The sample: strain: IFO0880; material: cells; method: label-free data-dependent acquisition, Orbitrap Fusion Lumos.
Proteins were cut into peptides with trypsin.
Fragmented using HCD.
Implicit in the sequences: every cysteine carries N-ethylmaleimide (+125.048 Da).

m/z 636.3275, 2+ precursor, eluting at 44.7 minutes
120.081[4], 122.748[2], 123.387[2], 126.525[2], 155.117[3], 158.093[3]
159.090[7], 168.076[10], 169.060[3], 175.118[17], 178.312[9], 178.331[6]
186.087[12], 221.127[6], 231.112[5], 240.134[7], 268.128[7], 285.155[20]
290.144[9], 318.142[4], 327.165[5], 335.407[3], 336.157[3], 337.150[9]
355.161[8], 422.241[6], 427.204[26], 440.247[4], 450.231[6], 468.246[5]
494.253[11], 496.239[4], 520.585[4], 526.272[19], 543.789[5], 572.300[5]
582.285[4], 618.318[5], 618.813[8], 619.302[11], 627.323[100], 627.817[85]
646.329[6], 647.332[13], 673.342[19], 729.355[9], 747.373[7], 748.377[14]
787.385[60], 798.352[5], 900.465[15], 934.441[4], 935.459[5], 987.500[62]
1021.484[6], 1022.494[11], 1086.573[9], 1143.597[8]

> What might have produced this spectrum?
QGVSINFVHDR
Assignment confidence: firm, 99%

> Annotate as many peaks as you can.
175.118 y1
290.144 y2
427.204 y3
526.272 y4
673.342 y5
787.385 y6
900.465 y7
987.500 y8
494.253 y8++
1086.573 y9
543.789 y9++
1143.597 y10
572.300 y10++
186.087 b2
285.155 b3
168.076 b2-H2O
169.060 b2-NH3
268.128 b3-NH3
355.161 b4-NH3
468.246 b5-NH3
582.285 b6-NH3
729.355 b7-NH3
158.093 a2
627.323 p-H2O++
627.817 p-NH3++
120.081 F immonium

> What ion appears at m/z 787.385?
The signal at m/z 787.385 is annotated y6: the last 6 residues (NFVHDR), charge 1+.

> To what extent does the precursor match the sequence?
By calculation the m/z is 636.3282, which means an error of -1.1 ppm.